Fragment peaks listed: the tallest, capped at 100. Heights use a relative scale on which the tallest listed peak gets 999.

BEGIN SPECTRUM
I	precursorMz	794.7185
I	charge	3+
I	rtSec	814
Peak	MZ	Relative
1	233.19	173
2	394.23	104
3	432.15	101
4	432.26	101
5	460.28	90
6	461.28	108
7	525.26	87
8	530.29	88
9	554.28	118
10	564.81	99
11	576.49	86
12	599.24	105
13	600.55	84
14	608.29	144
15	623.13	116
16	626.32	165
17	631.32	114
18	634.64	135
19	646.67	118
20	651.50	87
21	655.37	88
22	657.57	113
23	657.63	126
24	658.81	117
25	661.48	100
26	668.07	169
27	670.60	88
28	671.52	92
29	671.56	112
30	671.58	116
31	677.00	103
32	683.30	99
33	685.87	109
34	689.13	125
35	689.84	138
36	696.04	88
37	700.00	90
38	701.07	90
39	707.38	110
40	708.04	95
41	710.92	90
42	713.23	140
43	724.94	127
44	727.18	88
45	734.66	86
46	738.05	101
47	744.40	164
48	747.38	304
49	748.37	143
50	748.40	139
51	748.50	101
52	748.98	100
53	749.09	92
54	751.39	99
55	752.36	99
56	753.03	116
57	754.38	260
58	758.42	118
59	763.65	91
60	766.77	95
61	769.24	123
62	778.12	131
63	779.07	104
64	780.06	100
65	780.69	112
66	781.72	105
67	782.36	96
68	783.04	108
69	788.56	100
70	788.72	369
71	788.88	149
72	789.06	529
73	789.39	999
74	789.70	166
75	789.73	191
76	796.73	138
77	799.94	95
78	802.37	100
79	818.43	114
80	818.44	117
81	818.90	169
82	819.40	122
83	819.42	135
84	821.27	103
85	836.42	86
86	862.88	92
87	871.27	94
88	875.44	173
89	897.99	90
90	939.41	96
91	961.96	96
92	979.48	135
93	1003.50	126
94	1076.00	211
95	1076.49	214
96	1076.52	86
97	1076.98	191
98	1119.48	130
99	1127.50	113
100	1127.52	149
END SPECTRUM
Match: KTEADAEKTFEEKQGTEIDGR - high
Formula: C99H160N28O40; Calculated mass: 2381.1347 Da; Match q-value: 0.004; Observed mass: 2381.134 Da
Fragment assignments:
mz,ion
460.28,y4+
631.32,y11++
747.38,y7+
748.37,y7+ isotope
754.38,b13++
789.06,prec-H2O+++
818.44,b14++
819.42,y14++
875.44,y8+
961.96,b17++
1003.50,y9+
1076.00,b19++
1127.52,y20++

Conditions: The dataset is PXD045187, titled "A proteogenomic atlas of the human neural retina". Organism: Homo sapiens. Experimental condition: material: neural retina; clinical group: healthy (no visual impairment). Proteolysis was carried out with chymotrypsin. Instrument for these spectra: timsTOF Pro 2. Fragment tolerance: 0.5 m/z.